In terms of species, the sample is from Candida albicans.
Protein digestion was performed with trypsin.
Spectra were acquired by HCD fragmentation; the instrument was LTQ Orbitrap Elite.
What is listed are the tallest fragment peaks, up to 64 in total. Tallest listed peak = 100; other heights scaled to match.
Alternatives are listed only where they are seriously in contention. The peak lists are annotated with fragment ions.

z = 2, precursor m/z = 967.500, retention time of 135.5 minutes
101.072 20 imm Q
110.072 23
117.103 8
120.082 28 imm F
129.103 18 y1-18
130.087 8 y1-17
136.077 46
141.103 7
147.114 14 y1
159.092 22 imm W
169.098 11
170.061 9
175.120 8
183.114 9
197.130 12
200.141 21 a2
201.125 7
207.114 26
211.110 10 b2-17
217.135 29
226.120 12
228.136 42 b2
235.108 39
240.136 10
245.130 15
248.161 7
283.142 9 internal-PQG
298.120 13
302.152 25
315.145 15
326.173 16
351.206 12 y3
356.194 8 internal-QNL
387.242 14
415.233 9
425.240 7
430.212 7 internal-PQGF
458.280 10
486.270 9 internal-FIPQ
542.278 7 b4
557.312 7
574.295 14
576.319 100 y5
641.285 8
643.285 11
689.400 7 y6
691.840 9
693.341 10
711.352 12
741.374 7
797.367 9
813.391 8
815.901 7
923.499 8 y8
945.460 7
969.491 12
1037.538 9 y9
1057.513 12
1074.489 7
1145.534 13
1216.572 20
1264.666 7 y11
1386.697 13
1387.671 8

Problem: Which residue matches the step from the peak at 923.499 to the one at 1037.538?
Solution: That is a gap of 114.039, so it matches asparagine (N) (residue mass 114.043).

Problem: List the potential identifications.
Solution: VQWQQNLNSFIPQGFK - 99%

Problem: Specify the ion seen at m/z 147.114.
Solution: m/z 147.114 corresponds to y1, i.e. the last residue (K), charge 1+.

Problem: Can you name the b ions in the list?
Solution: b2 and b4.